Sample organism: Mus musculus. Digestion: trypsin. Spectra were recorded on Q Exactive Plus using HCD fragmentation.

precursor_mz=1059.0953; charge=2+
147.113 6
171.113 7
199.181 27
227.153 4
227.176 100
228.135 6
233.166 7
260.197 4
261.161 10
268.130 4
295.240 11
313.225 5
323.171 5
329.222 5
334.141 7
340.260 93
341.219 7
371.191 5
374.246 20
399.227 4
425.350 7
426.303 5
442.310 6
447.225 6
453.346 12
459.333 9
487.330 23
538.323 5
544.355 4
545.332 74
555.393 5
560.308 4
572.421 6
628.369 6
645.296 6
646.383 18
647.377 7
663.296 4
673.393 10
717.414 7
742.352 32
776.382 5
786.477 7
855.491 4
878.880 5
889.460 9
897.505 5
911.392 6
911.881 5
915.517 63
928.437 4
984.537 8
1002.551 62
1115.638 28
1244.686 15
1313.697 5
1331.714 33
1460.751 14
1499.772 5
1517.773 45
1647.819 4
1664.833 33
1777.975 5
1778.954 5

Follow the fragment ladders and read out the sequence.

The precursor sits at m/z 1059.0953 with charge 2+, so the neutral mass is 2116.176 Da.

Beginning at water plus a proton (19.018), read the y ions from the C-terminus:
y1 147.113: +128.095 = K
y2 260.197: +113.084 = L/I
y? 545.332: +285.135 = possibly E + R, or V + W (order not shown)
y? 646.383: +101.051 = T
y? 717.414: +71.031 = A
y? 915.517: +198.103 = possibly P + T (order not shown)
y? 1244.686: +329.169 = residues left unassigned
y? 1331.714: +87.028 = S
y? 1460.751: +129.037 = E
y? 1517.773: +57.022 = G
y? 1664.833: +147.060 = F
Difference between MH+ and the last y ion: 452.35 = residues left unassigned

b-ion ladder, read starting at the N-terminus, from a single proton (1.007):
b2 227.176: +226.169 = tentatively L/I + L/I
b3 340.260: +113.084 = L/I
b4 453.346: +113.086 = L/I
b? 786.477: +333.131 = possibly F + W, or M(+15.99) + W (order not shown)
b? 1002.551: +216.074 = possibly C + L/I, or D + T, or E + S (order not shown)
b? 1115.638: +113.087 = L/I

Joining the ladders at b 1002.551 and y 1244.686: 129.05 = E
Joining the ladders at b 1115.638 and y 915.517: 87.04 = S

These steps get as far as [226.169]LLFGESELS[198.103]AT[285.135]LK, leaving the gaps open. Read L as L or I.

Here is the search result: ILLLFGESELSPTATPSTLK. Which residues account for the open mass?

Gap 226.169 -> IL (226.168)
Gap 198.103 -> PT (198.100)
Gap 285.135 -> PST (285.132)
Peptide mass: 2116.167 Da (calculated).

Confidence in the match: 99%
Fragment assignments: y1 (147.11); y2 (260.20); y5 (545.33); y6 (646.38); y7 (717.41); y9 (915.52); y12 (1244.69); y13 (1331.71); y14 (1460.75); y15 (1517.77); y16 (1664.83); y17(2+) (889.46); b2 (227.18); b3 (340.26); b4 (453.35); b7 (786.48); b9 (1002.55); b10 (1115.64); y6-H2O (628.37); y9-H2O (897.51); y13-H2O (1313.70); y15-H2O (1499.77); y16-NH3 (1647.82); b8-H2O (855.49); b9-H2O (984.54); a2 (199.18); a4 (425.35); int(LF-CO) (233.17); int(LF) (261.16); int(FGE) (334.14); int(PTAT) (371.19); int(LLF) (374.25); int(LSPT) (399.23); int(LFGE) (447.23); int(LLLF) (487.33)